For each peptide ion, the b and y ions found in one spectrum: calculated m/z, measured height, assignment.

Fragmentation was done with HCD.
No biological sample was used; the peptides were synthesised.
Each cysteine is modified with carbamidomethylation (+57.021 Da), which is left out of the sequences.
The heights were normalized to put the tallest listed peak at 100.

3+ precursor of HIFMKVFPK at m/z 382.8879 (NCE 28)
147.11 78 y1
244.17 100 y2
245.65 6 y4²⁺
251.15 57 b2
309.70 6 y5²⁺
378.71 17 b6²⁺
391.23 48 y3
398.22 59 b3
448.76 10 y7²⁺
452.25 19 b7²⁺
490.30 35 y4
500.78 7 b8²⁺
505.30 22 y8²⁺
529.26 26 b4
618.40 8 y5
657.35 16 b5
749.44 7 y6

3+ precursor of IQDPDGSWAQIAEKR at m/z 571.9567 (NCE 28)
152.11 1 y2²⁺
175.12 4 y1
242.15 27 b2
252.15 1 y4²⁺
303.21 7 y2
308.69 1 y5²⁺
357.18 15 b3
372.72 1 y6²⁺
408.24 2 y7²⁺
432.26 3 y3
454.23 1 b4
501.28 2 y8²⁺
503.29 9 y4
544.80 2 y9²⁺
573.31 16 y10²⁺
616.38 6 y5
626.28 1 b6
630.82 7 y11²⁺
679.35 100 y12²⁺
713.31 3 b7
736.86 88 y13²⁺
744.44 7 y6
800.89 13 y14²⁺
815.47 7 y7
899.39 1 b8
970.43 1 b9
1001.55 4 y8
1088.58 1 y9
1098.49 1 b10
1145.61 2 y10
1260.63 1 y11
1357.69 1 y12

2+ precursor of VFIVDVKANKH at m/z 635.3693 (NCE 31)
156.08 100 y1
247.14 77 b2
284.17 3 y2
348.71 4 y6²⁺
360.23 33 b3
398.21 5 y3
406.22 4 y7²⁺
455.76 15 y8²⁺
469.25 11 y4
512.30 39 y9²⁺
574.32 14 b5
585.84 26 y10²⁺
597.35 16 y5
673.39 4 b6
696.42 18 y6
811.44 41 y7
872.52 9 b8
910.51 46 y8
986.57 6 b9
1023.59 28 y9
1114.66 13 b10
1170.66 3 y10

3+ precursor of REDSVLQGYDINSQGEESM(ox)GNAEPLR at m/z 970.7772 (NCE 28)
175.12 14 y1
286.15 2 b2
288.20 2 y2
350.68 3 b6²⁺
385.26 100 y3
401.18 8 b3
414.71 2 b7²⁺
443.22 6 b8²⁺
452.22 1 y8²⁺
488.21 5 b4
495.74 2 y9²⁺
514.30 25 y4
524.76 2 b9²⁺
582.27 8 b10²⁺
585.34 14 y5
587.28 32 b5
638.81 2 b11²⁺
653.29 3 y12²⁺
695.83 2 b12²⁺
699.38 7 y6
700.36 48 b6
717.32 3 y13²⁺
739.35 9 b13²⁺
756.40 29 y7
760.84 5 y14²⁺
817.86 2 y15²⁺
828.42 56 b7
831.89 5 b15²⁺
874.40 2 y16²⁺
885.44 15 b8
903.44 11 y8
960.93 1 b17²⁺
990.47 25 y9
1041.96 1 y19²⁺
1048.51 19 b9
1105.98 1 y20²⁺
1106.48 2 b20²⁺
1119.51 18 y10
1163.53 42 b10
1199.02 1 b22²⁺
1248.55 7 y11
1263.54 1 b23²⁺
1276.62 21 b11
1305.57 31 y12
1390.66 14 b12
1433.63 6 y13
1477.69 5 b13
1520.66 7 y14
1605.75 6 b14
1634.71 6 y15
1662.77 1 b15
1862.82 1 y17

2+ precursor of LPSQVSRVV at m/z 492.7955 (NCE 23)
118.09 1 y1
211.14 10 b2
217.15 1 y2
298.18 3 b3
344.21 1 y6²⁺
373.26 2 y3
384.72 4 b7²⁺
387.73 5 y7²⁺
426.23 5 b4
434.26 13 b8²⁺
436.25 100 y8²⁺
460.29 13 y4
525.30 4 b5
559.36 15 y5
612.34 1 b6
687.41 7 y6
768.44 2 b7
774.45 33 y7
867.50 1 b8
871.50 10 y8

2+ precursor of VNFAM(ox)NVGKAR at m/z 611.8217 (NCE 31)
175.12 22 y1
214.12 100 b2
246.16 19 y2
361.19 34 b3
374.25 5 y3
396.21 12 y7²⁺
431.27 59 y4
431.73 24 y8²⁺
432.22 5 b4
505.27 89 y9²⁺
562.29 73 y10²⁺
644.38 49 y6
693.30 4 b6
791.42 48 y7
862.46 71 y8
1009.52 55 y9

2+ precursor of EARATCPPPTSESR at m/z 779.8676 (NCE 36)
175.12 25 y1
262.15 86 y2
357.19 19 b3
387.19 5 y7²⁺
435.72 6 y8²⁺
478.23 4 y4
529.27 5 b5
676.33 16 y6
679.83 15 y12²⁺
689.30 50 b6
715.35 81 y13²⁺
773.38 25 y7
786.36 14 b7
870.43 100 y8
1030.46 23 y9
1131.51 24 y10
1202.55 32 y11
1297.58 30 b12